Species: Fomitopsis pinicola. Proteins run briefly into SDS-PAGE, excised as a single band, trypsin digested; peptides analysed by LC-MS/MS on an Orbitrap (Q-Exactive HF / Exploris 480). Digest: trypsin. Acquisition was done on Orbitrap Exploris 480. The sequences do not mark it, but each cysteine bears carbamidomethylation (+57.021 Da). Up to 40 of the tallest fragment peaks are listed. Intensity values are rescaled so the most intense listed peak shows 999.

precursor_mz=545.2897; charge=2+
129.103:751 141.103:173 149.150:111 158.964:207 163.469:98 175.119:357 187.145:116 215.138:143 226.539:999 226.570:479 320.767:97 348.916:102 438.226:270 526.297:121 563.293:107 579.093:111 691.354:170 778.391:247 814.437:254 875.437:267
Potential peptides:
  LTPSGAGTMVR, 99%
PTMs: none
Monoisotopic mass: 1088.5648 Da
Error: +0.0 ppm
Explained intensity: 32%
Bonds covered: 5 of 10
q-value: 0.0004
Protein: sphinganine-1-phosphate aldolase (FOMPIDRAFT_1113557, S8EHW3)
Protein positions: 513-523
Precursor neutral mass: 1088.565 Da
Stretches of unproven order: L1-T2, G5-A6, G7-V10
Peak assignments:
y1: 175.119
a2: 187.145
b2: 215.138
y9++: 438.226
y5: 563.293
y7: 691.354
y8: 778.391
y9: 875.437